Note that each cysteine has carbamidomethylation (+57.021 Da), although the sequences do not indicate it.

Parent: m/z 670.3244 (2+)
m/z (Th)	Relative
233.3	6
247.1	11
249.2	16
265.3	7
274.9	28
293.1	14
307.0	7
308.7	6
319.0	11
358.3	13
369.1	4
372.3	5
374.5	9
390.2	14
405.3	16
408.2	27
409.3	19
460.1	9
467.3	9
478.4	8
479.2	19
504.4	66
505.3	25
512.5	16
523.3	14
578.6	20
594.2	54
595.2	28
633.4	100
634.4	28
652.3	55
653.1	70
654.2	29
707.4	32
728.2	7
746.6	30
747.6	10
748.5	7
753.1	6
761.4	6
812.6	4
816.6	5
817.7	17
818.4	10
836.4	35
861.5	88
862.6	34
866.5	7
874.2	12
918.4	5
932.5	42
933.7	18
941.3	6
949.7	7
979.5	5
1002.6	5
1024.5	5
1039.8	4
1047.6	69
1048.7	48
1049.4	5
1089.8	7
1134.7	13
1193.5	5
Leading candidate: (+42.01)-YSDADIEPFLK
P(correct): 0.85
Competing matches: something unlisted (0.15)
PTMs: acetylation on the N-terminus; Monoisotopic mass: 1338.6343 Da; Mass error: -0.1 ppm; Intensity explained: 62%; Backbone bonds with an ion: 8 of 10; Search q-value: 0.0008; Protein match: Cytoskeleton-associated protein 5 (CKAP5, Q14008); Location: 1860-1870; Taxon: Homo sapiens; Neutral mass: 1338.634 Da; Residues the ladder does not order: P8-L10
Identified fragments:
| m/z | ion |
|---|---|
| 504.4 | y4 |
| 633.4 | y5 |
| 746.6 | y6 |
| 861.5 | y7 |
| 932.5 | y8 |
| 1047.6 | y9 |
| 1134.7 | y10 |
| 293.1 | b2 |
| 408.2 | b3 |
| 479.2 | b4 |
| 594.2 | b5 |
| 707.4 | b6 |
| 836.4 | b7 |
| 1193.5 | b10 |
| 390.2 | b3-18 |
| 818.4 | b7-18 |
| 265.3 | a2 |
| 505.3 | y4 13C |
| 595.2 | b5 13C |
| 634.4 | y5 13C |
| 747.6 | y6 13C |
| 862.6 | y7 13C |
| 933.7 | y8 13C |
| 1048.7 | y9 13C |

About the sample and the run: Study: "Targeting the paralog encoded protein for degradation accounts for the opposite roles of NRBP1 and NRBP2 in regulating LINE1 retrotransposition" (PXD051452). In terms of species, the sample is from Homo sapiens. Conditions of this sample: strain: MCF-7; material: cells; extract: immunoprecipitate, in-gel trypsin digest. Cleavage enzyme: trypsin. Fragment masses are of low resolution, good to about 0.5 m/z.